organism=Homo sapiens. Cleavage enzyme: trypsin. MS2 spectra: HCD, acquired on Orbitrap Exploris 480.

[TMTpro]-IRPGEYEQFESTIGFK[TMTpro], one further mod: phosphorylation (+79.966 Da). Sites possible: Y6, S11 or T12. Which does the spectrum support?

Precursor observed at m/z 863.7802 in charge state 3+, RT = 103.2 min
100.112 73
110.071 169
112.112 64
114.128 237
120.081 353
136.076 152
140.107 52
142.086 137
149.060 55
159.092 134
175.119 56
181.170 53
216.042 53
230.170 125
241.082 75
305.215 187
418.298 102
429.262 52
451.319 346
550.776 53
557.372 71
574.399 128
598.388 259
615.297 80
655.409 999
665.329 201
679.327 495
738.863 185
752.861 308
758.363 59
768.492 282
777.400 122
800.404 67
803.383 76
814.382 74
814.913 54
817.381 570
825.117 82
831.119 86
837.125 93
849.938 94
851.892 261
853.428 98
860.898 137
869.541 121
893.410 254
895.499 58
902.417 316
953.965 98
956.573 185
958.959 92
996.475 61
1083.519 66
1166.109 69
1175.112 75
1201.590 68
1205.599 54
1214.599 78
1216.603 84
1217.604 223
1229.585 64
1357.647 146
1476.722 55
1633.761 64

The site that agrees with b8^2+ at 679.327, b9^2+ at 752.861 and b10^2+ at 817.381 is Y6 and not S11. b8^2+ at 679.327, b9^2+ at 752.861 and b10^2+ at 817.381: consistent with Y6, not with T12. The modification is assigned to Y6: [TMTpro]-IRPGEY[Phospho]EQFESTIGFK[TMTpro].

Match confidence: 99%
Annotated peaks:
120.081  Imm-F
136.076  Imm-Y
216.042  Imm-Y(ph)
305.215  whole tag
418.298  b1
429.262  b5^2+
451.319  y1
550.776  b6^2+
557.372  b2-NH3
574.399  b2
598.388  y2
615.297  b7^2+
655.409  y3
679.327  b8^2+
752.861  b9^2+
768.492  y4
817.381  b10^2+
831.119  precursor-H3PO4^3+
851.892  b11-H2O^2+
860.898  b11^2+
869.541  y5
902.417  b12-H2O^2+
956.573  y6
958.959  b13-H2O^2+
996.475  b14^2+
1083.519  b6-NH3
1201.590  a7
1229.585  b7
1357.647  b8
1633.761  b10